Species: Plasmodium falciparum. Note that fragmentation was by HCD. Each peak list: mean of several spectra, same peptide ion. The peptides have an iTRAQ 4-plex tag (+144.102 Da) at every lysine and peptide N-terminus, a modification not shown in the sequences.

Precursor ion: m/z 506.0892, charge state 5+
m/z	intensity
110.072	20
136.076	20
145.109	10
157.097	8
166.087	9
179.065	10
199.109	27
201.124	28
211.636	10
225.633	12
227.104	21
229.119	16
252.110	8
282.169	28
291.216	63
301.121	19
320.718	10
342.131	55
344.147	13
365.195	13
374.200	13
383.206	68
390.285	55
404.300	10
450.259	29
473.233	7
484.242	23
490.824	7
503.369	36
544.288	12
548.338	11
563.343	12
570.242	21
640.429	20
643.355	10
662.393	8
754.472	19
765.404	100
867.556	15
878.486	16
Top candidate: HPALSDIVPEDIDILNHLVK
Conf.: very strong
Modifications: only the fixed ones
Formula: C109[13C]6H188N28[15N]2O33
Cleavages seen: 14 of 19
Labelled peaks: H immonium 110.072, intact tag 145.109, PE-CO internal 199.109, LS internal 201.124, b3++ 225.633, PE internal 227.104, DI internal 229.119, NH internal 252.110, b1 282.169, y1 291.216, y4++ 320.718, PED internal 342.131, DID internal 344.147, LNH internal 365.195, b6-H2O++ 374.200, b6++ 383.206, y2 390.285, b3 450.259, PALSD internal 484.242, y7++ 490.824, y3 503.369, y8++ 548.338, b4 563.343, PEDID internal 570.242, y4 640.429, y10++ 662.393, y5 754.472, b6 765.404, y6 867.556, b7 878.486